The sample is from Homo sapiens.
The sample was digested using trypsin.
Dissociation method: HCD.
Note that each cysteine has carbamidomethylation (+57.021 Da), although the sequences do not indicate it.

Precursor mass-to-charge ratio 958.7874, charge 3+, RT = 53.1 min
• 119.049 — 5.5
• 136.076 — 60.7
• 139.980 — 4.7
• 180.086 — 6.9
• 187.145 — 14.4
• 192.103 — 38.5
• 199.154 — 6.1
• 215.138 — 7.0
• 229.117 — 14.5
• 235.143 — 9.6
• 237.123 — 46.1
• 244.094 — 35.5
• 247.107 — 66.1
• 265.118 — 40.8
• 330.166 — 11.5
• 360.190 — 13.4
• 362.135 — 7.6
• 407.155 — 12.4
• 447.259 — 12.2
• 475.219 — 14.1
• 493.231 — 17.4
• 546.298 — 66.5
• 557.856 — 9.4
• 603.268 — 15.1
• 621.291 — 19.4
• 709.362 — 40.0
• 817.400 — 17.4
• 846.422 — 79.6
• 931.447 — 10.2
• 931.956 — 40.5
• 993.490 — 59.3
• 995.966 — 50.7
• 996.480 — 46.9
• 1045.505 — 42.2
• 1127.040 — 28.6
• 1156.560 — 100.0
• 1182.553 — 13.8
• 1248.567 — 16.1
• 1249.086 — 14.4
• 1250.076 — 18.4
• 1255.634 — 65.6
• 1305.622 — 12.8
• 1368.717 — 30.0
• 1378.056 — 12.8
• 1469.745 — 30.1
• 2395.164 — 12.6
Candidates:
#1 YTLDQYVENDYTIVYFHYGLNSR at M+1	probable, 90%
Monoisotopic mass: 2872.3344 Da
From protein: Rho GTPase-activating protein 8 (ARHGAP8, P85298)
Precursor neutral mass: 2873.340 Da (M+1 peak)
Marked peaks:
136.076	Y immonium
180.086	y3-NH3++
187.145	internal TL-CO
215.138	internal TL
229.117	internal LD
237.123	a2+
244.094	internal DQ
247.107	b2-H2O+
265.118	b2+
330.166	internal TLD
360.190	b3-H2O+
407.155	internal DQY
475.219	b4-H2O+
493.231	b4+
546.298	y5+
603.268	b5-H2O+
621.291	b5+
709.362	y6+
846.422	y7+
931.447	y15++
931.956	y15++ isotope
993.490	y8+
995.966	y16++
1045.505	y17++
1127.040	y18++
1156.560	y9+
1182.553	y19-NH3++
1248.567	y20++
1255.634	y10+
1368.717	y11+
1469.745	y12+